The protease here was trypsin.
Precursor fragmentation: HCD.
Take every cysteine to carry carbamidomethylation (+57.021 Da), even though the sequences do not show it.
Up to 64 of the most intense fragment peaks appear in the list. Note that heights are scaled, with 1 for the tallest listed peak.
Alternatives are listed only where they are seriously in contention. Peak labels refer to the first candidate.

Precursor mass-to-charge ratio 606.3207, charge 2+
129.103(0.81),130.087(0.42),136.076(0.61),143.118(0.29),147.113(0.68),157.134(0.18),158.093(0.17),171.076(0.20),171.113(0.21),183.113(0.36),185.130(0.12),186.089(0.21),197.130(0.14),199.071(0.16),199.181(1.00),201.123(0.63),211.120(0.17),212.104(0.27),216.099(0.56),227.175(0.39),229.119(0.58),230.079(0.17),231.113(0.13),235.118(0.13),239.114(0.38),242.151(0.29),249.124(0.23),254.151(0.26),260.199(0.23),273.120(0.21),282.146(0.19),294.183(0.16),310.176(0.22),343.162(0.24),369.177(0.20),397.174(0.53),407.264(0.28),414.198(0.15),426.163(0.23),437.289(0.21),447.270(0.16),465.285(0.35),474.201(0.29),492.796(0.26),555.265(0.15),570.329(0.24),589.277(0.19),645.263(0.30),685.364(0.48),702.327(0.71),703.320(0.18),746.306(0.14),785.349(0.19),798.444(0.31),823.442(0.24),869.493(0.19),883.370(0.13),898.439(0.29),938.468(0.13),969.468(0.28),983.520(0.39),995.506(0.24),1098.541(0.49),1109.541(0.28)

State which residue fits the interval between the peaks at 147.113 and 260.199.
It works out to 113.086, which fits leucine or isoleucine (L/I) (residue mass 113.084).

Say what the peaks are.
147.113 → y1 +K
260.199 → y2 +I
407.264 → y3 +F
570.329 → y4 +Y
685.364 → y5 +D
798.444 → y6 +I
869.493 → y7 +A
983.520 → y8 +N
1098.541 → y9 +D
229.119 → b2 +LD
343.162 → b3 +N
414.198 → b4 +A
129.103 → y1-H2O
130.087 → y1-NH3
397.174 → b4-NH3
201.123 → a2
426.163 → internal-DYF
136.076 → Imm-Y

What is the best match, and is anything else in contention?
LDNAIDYFIK, secure

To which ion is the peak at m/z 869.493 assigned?
m/z 869.493 = y7; the last 7 residues (AIDYFIK), charge 1+.

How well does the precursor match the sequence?
theoretical_mz=606.3190; error=+2.9 ppm.

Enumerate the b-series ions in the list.
b2, b3 and b4.

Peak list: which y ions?
y1, y2, y3, y4, y5, y6, y7, y8 and y9.